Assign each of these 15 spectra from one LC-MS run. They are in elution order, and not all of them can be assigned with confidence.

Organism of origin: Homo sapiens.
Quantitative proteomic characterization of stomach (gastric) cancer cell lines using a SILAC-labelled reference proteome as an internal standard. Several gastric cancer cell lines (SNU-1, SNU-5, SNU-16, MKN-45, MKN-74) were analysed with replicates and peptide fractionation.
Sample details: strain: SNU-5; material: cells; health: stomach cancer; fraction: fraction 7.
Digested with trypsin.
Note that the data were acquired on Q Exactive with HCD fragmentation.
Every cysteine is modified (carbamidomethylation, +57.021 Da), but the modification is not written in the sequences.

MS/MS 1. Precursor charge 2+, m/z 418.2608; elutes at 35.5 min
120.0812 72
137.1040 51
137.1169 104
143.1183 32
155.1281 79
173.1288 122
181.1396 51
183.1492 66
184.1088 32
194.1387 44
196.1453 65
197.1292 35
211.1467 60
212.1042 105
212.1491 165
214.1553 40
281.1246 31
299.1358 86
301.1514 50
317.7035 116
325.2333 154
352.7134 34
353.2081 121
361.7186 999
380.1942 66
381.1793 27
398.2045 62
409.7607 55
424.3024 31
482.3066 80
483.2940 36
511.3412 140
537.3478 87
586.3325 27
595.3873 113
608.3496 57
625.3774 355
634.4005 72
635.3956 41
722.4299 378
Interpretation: LPNSVLGK(+8) [0.99]
Molecular formula: C31[13C]6H66N8[15N]2O11
Monoisotopic mass: 834.5055 Da
Precursor mass error: +1.9 ppm
Assigned peaks:
| m/z | ion |
|---|---|
| 137.1169 | y1-H2O |
| 155.1281 | y1 |
| 183.1492 | a2 |
| 184.1088 | internal PN-CO |
| 194.1387 | y2-H2O |
| 211.1467 | b2 |
| 212.1042 | internal PN |
| 212.1491 | y2 |
| 281.1246 | internal PNS-H2O |
| 299.1358 | internal PNS |
| 301.1514 | internal NSV |
| 325.2333 | y3 |
| 352.7134 | y7-H2O++ |
| 353.2081 | y7-NH3++ |
| 361.7186 | y7++ |
| 398.2045 | internal PNSV |
| 424.3024 | y4 |
| 608.3496 | y6-NH3 |
| 625.3774 | y6 |
| 722.4299 | y7 |

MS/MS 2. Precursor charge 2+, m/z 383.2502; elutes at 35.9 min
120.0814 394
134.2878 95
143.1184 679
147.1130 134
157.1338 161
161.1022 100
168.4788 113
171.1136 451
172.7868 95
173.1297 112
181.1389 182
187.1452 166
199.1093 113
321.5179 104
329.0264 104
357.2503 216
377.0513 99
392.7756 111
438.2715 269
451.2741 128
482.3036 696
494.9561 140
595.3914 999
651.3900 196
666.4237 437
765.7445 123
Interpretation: VALSTLR(+6) [0.99]
Molecular formula: C27[13C]6H62N10O10
Monoisotopic mass: 764.4852 Da
Precursor mass error: +0.9 ppm
Assigned peaks:
| m/z | ion |
|---|---|
| 143.1184 | a2 |
| 171.1136 | b2 |
| 181.1389 | y1 |
| 482.3036 | y4 |
| 595.3914 | y5 |
| 666.4237 | y6 |

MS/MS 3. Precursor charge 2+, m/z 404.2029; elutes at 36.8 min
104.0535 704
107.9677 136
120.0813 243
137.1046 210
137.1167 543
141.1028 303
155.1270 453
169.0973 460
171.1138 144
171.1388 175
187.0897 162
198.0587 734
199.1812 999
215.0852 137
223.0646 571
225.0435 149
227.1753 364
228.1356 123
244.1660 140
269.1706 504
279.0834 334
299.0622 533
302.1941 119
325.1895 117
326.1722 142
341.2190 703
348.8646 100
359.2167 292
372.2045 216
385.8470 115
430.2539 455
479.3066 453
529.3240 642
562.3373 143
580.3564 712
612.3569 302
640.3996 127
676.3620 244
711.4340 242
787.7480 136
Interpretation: MM(ox)VAGFK(+8) [0.80] / M(ox)MVAGFK(+8) [0.20]
Assigned peaks for the first candidate:
| m/z | ion |
|---|---|
| 104.0535 | imm M |
| 120.0813 | imm F |
| 137.1167 | y1-H2O |
| 155.1270 | y1 |
| 215.0852 | b2-CH4SO |
| 228.1356 | internal VAG |
| 279.0834 | b2 |
| 302.1941 | y2 |
| 359.2167 | y3 |
| 372.2045 | parent-CH4SO++ |
| 430.2539 | y4 |
| 529.3240 | y5 |
| 612.3569 | y6-CH4SO |
| 676.3620 | y6 |

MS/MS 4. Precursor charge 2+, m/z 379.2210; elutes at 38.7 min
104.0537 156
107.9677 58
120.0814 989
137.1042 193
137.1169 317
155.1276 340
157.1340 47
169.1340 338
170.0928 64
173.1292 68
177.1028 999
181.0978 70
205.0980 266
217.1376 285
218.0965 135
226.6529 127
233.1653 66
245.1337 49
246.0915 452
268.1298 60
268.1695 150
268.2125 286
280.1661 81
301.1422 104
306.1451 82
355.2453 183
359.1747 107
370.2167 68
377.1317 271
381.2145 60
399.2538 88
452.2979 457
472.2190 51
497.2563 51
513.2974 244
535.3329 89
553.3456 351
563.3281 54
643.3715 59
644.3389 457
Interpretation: GFTPSLK(+8) [0.99]
Molecular formula: C29[13C]6H56N6[15N]2O10
Monoisotopic mass: 756.4261 Da
Precursor mass error: +1.7 ppm
Assigned peaks:
| m/z | ion |
|---|---|
| 120.0814 | imm F |
| 137.1169 | y1-H2O |
| 155.1276 | y1 |
| 177.1028 | a2 |
| 205.0980 | b2 |
| 226.6529 | y4++ |
| 268.1695 | y5-H2O++ |
| 268.2125 | y2 |
| 306.1451 | b3 |
| 355.2453 | y3 |
| 370.2167 | parent-H2O++ |
| 452.2979 | y4 |
| 472.2190 | b5-H2O |
| 535.3329 | y5-H2O |
| 553.3456 | y5 |

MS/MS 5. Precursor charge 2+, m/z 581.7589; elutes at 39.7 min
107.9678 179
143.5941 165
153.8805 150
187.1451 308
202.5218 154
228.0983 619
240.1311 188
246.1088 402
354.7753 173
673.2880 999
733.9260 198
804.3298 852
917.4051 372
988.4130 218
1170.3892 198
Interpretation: SSALMGMCGSR(+6) [0.85]
Molecular formula: C37[13C]6H77N15O16S3
Monoisotopic mass: 1161.5036 Da
Precursor mass error: -0.3 ppm
Assigned peaks:
| m/z | ion |
|---|---|
| 228.0983 | b3-H2O |
| 246.1088 | b3 |
| 673.2880 | y6 |
| 804.3298 | y7 |
| 917.4051 | y8 |

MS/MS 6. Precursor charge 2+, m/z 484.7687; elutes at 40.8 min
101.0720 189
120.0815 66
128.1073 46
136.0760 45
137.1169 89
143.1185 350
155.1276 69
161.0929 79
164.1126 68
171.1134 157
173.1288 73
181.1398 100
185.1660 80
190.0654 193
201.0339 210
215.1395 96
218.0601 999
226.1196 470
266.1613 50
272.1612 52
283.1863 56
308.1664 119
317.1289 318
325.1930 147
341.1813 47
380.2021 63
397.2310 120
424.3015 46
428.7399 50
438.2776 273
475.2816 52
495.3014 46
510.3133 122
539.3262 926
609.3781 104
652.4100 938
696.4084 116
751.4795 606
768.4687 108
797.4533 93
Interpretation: GCVITISGR(+6) [0.99]
Molecular formula: C33[13C]6H71N13O13S
Monoisotopic mass: 967.5216 Da
Precursor mass error: +1.3 ppm
Assigned peaks:
| m/z | ion |
|---|---|
| 164.1126 | y1-NH3 |
| 181.1398 | y1 |
| 190.0654 | a2 |
| 215.1395 | internal IT |
| 218.0601 | b2 |
| 308.1664 | y3-NH3 |
| 317.1289 | b3 |
| 325.1930 | y3 |
| 438.2776 | y4 |
| 539.3262 | y5 |
| 652.4100 | y6 |
| 751.4795 | y7 |

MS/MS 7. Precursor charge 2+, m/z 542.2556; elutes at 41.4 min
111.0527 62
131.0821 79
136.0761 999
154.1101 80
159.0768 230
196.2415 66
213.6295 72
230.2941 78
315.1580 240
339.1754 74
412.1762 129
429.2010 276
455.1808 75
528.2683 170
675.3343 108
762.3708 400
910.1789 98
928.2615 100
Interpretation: TGYSFVNCK(+8) [0.99]
Molecular formula: C41[13C]6H70N10[15N]2O15S
Monoisotopic mass: 1082.4946 Da
Precursor mass error: +1.9 ppm
Assigned peaks:
| m/z | ion |
|---|---|
| 131.0821 | a2 |
| 136.0761 | imm Y |
| 159.0768 | b2 |
| 315.1580 | y2 |
| 412.1762 | y3-NH3 |
| 429.2010 | y3 |
| 528.2683 | y4 |
| 675.3343 | y5 |
| 762.3708 | y6 |

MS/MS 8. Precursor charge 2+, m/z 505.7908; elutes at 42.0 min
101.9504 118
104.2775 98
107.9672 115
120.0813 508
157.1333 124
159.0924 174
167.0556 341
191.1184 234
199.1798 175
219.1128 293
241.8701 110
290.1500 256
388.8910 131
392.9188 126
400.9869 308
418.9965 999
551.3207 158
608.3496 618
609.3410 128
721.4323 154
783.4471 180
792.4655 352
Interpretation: FAAIGPTTAR(+6) [0.90]
Molecular formula: C39[13C]6H73N13O13
Monoisotopic mass: 1009.5652 Da
Precursor mass error: +1.8 ppm
Assigned peaks:
| m/z | ion |
|---|---|
| 120.0813 | imm F |
| 191.1184 | a2 |
| 219.1128 | b2 |
| 290.1500 | b3 |
| 551.3207 | y5 |
| 608.3496 | y6 |
| 721.4323 | y7 |
| 792.4655 | y8 |

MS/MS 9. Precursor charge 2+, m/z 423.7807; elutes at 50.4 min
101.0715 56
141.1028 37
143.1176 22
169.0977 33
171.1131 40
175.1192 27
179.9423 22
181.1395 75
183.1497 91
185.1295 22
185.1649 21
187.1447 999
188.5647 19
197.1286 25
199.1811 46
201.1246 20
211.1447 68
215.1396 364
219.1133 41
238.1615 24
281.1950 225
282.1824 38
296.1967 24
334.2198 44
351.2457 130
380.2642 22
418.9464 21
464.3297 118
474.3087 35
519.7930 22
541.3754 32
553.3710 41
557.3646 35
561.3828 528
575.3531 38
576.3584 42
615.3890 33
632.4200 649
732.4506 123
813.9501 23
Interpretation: TIAPIIGR(+6) [0.99]
Molecular formula: C32[13C]6H69N11O10
Monoisotopic mass: 845.5430 Da
Precursor mass error: +4.5 ppm
Assigned peaks:
| m/z | ion |
|---|---|
| 141.1028 | internal AP-CO |
| 143.1176 | internal IG-CO |
| 169.0977 | internal AP |
| 171.1131 | internal IG |
| 181.1395 | y1 |
| 183.1497 | internal PI-CO |
| 185.1295 | internal IA |
| 187.1447 | a2 |
| 197.1286 | b2-H2O |
| 211.1447 | internal PI |
| 215.1396 | b2 |
| 238.1615 | y2 |
| 281.1950 | y5++ |
| 282.1824 | internal IAP |
| 334.2198 | y3-NH3 |
| 351.2457 | y3 |
| 464.3297 | y4 |
| 561.3828 | y5 |
| 615.3890 | y6-NH3 |
| 632.4200 | y6 |

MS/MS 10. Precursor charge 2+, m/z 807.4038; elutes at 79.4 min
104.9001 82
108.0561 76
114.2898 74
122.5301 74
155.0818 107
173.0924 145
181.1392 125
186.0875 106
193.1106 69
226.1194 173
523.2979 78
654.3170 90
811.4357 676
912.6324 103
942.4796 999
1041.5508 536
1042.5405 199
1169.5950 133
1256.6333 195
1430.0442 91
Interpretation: ATANSQVMGSANSTLR(+6) [0.90]
Molecular formula: C57[13C]6H110N22O25S
Monoisotopic mass: 1612.7934 Da
Precursor mass error: -0.2 ppm
Assigned peaks:
| m/z | ion |
|---|---|
| 155.0818 | b2-H2O |
| 173.0924 | b2 |
| 181.1392 | y1 |
| 186.0875 | internal AN |
| 226.1194 | b3-H2O |
| 654.3170 | b7-H2O |
| 811.4357 | y8 |
| 942.4796 | y9 |
| 1041.5508 | y10 |
| 1169.5950 | y11 |
| 1256.6333 | y12 |

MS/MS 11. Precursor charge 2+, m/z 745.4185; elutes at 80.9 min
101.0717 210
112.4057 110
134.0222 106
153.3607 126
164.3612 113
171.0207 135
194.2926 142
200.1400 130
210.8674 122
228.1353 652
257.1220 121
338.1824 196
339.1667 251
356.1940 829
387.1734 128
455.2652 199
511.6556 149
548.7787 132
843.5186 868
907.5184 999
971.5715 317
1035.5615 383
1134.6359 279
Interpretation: VQQVQPAM(ox)QAVIR(+6) [0.85]
Molecular formula: C57[13C]6H110N20O19S
Monoisotopic mass: 1488.8178 Da
Precursor mass error: +3.1 ppm
Assigned peaks:
| m/z | ion |
|---|---|
| 101.0717 | imm Q |
| 200.1400 | a2 |
| 228.1353 | b2 |
| 338.1824 | b3-H2O |
| 339.1667 | b3-NH3 |
| 356.1940 | b3 |
| 455.2652 | b4 |
| 843.5186 | y8-CH4SO |
| 907.5184 | y8 |
| 971.5715 | y9-CH4SO |
| 1035.5615 | y9 |
| 1134.6359 | y10 |

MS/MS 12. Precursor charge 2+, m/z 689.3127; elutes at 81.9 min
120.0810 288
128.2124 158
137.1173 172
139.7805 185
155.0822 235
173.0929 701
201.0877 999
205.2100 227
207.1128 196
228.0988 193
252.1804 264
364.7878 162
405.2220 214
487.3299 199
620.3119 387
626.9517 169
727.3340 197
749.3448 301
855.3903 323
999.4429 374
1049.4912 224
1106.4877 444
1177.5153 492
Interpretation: AEAGGGWEGSASYK(+8) [0.90]
Molecular formula: C53[13C]6H84N14[15N]2O22
Monoisotopic mass: 1376.6088 Da
Precursor mass error: +1.5 ppm
Assigned peaks:
| m/z | ion |
|---|---|
| 137.1173 | y1-H2O |
| 173.0929 | a2 |
| 201.0877 | b2 |
| 405.2220 | y3 |
| 620.3119 | y6 |
| 749.3448 | y7 |
| 1049.4912 | y10 |
| 1106.4877 | y11 |
| 1177.5153 | y12 |

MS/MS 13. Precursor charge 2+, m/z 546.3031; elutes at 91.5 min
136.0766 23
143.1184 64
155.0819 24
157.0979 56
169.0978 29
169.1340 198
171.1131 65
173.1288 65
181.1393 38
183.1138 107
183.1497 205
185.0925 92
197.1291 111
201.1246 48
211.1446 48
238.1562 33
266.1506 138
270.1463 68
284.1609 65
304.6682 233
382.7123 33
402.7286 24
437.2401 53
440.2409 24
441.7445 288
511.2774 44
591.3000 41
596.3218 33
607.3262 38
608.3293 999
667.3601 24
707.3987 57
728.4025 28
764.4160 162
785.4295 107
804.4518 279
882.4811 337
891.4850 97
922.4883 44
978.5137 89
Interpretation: LSSPVPAVCR(+6) [0.99]
Molecular formula: C40[13C]6H80N14O14S
Monoisotopic mass: 1090.5900 Da
Precursor mass error: +1.5 ppm
Assigned peaks:
| m/z | ion |
|---|---|
| 143.1184 | internal AV-CO |
| 157.0979 | internal SP-CO |
| 169.0978 | internal PA |
| 169.1340 | internal PV-CO |
| 171.1131 | internal AV |
| 173.1288 | a2 |
| 181.1393 | y1 |
| 183.1138 | b2-H2O |
| 185.0925 | internal SP |
| 197.1291 | internal PV |
| 201.1246 | b2 |
| 266.1506 | internal SPV-H2O |
| 270.1463 | b3-H2O |
| 284.1609 | internal SPV |
| 304.6682 | y5++ |
| 402.7286 | y7++ |
| 437.2401 | y8-H2O++ |
| 440.2409 | y3 |
| 511.2774 | y4 |
| 591.3000 | y5-NH3 |
| 608.3293 | y5 |
| 707.3987 | y6 |
| 804.4518 | y7 |
| 891.4850 | y8 |
| 978.5137 | y9 |

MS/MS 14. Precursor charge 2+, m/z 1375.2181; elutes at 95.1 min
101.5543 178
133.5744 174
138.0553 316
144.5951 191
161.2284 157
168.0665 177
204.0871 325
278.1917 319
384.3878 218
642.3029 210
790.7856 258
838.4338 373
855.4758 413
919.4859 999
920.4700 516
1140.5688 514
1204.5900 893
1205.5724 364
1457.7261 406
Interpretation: AVQGGGATPVVGAVQGPVPGMPPM(ox)TQAPR(+6) [0.60]
Assigned peaks:
| m/z | ion |
|---|---|
| 278.1917 | y2 |
| 838.4338 | b10 |
| 855.4758 | y8-CH4SO |
| 919.4859 | y8 |
| 920.4700 | b11-NH3 |
| 1204.5900 | y11 |
| 1457.7261 | y14 |

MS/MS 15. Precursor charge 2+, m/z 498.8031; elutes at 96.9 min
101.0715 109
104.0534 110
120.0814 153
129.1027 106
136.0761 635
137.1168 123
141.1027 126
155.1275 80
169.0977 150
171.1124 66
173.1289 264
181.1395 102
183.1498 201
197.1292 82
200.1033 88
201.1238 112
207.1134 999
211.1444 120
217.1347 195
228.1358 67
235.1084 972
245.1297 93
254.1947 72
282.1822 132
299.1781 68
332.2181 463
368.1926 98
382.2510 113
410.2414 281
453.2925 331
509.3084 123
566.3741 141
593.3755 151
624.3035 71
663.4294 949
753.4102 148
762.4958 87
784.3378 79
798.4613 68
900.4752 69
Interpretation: AYVPIAQVK(+8) [0.99]
Molecular formula: C41[13C]6H77N9[15N]2O12
Monoisotopic mass: 995.5895 Da
Precursor mass error: +2.1 ppm
Assigned peaks:
| m/z | ion |
|---|---|
| 101.0715 | imm Q |
| 136.0761 | imm Y |
| 137.1168 | y1-H2O |
| 155.1275 | y1 |
| 183.1498 | internal PI-CO |
| 197.1292 | internal VP |
| 200.1033 | internal AQ |
| 207.1134 | a2 |
| 211.1444 | internal PI |
| 228.1358 | internal QV |
| 235.1084 | b2 |
| 254.1947 | y2 |
| 282.1822 | internal PIA |
| 332.2181 | y6++ |
| 382.2510 | y3 |
| 410.2414 | internal PIAQ |
| 453.2925 | y4 |
| 509.3084 | internal PIAQV |
| 566.3741 | y5 |
| 663.4294 | y6 |
| 762.4958 | y7 |